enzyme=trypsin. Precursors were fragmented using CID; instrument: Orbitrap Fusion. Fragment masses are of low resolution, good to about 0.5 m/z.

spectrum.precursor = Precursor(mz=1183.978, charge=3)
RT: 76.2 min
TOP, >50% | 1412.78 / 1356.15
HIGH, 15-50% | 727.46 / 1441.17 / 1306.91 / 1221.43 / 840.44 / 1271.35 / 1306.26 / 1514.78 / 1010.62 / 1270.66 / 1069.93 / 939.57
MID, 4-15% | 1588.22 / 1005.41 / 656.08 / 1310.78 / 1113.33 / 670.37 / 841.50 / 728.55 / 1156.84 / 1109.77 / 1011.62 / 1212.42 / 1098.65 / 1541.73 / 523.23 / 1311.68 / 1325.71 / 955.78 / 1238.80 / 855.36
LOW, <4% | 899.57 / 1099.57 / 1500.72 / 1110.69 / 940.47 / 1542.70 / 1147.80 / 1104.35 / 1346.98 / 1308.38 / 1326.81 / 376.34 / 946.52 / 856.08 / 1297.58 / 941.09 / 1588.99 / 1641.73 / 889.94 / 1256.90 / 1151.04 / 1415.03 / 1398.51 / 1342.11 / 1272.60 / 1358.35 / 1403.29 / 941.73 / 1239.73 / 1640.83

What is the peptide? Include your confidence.
[+229.1629]-RTGPAATTLPDGAAAESLVESSEVAVIGFFK[+229.1629] (confident, 99%)

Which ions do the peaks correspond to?
1412.78 is y11, 1356.15 is b26^2, 727.46 is y4, 1441.17 is b28^2, 1221.43 is b23^2, 840.44 is y5, 1306.26 is b25^2, 1514.78 is b29^2, 1010.62 is y7, 1270.66 is b24^2, 1069.93 is b20^2, 939.57 is y6, 1588.22 is b30^2, 1005.41 is b19^2, 656.08 is b11^2, 1310.78 is b11, 1113.33 is b21^2, 670.37 is y3, 841.50 is y5 isotope, 728.55 is y4 isotope, 1156.84 is b22^2, 1109.77 is y8, 1011.62 is y7 isotope, 1098.65 is b9, 1541.73 is y12, 523.23 is y2, 1311.68 is b11 isotope, 1325.71 is y10, 955.78 is b18^2, 1238.80 is y9, 855.36 is b16^2, 1099.57 is b9 isotope, 1110.69 is y8 isotope, 940.47 is y6 isotope, 1542.70 is y12 isotope, 1326.81 is y10 isotope, 376.34 is y1, 946.52 is b18-H2O^2, 889.94 is b17-H2O^2, 1239.73 is y9 isotope, 1640.83 is y13

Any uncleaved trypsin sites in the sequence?
1 altogether: after R1.

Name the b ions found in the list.
b9, b11, b16, b18, b19, b20, b21, b22, b23, b24, b25, b26, b28, b29 and b30.

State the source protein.
Protein disulfide-isomerase (P4HB, P07237), residues 132 to 162.

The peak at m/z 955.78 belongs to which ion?
The signal at m/z 955.78 is annotated b18^2: the first 18 residues (RTGPAATTLPDGAAAESL), charge 2+.